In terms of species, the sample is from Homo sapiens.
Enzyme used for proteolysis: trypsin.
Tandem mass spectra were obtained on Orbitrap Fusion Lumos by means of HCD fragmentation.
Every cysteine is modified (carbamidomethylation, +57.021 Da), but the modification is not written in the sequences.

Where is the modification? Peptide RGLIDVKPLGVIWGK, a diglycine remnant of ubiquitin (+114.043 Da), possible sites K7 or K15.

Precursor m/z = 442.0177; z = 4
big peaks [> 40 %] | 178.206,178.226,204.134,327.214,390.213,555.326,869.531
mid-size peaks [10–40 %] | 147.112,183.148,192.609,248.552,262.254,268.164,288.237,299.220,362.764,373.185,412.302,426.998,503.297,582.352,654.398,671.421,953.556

It is on K7, making the peptide RGLIDVK(+114.04)PLGVIWGK. It is K7, and not K15, that fits y2 at 204.134, y3 at 390.213 and y8 at 869.531.

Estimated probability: 99%
Peak annotations:
- 555.33: b5
- 390.21: y3
- 327.21: b3
- 869.53: y8
- 204.13: y2
- 299.22: a3
- 503.30: y4
- 654.40: b6
- 582.35: b10^2+
- 268.16: internal-PLG
- 373.19: y3-NH3
- 147.11: y1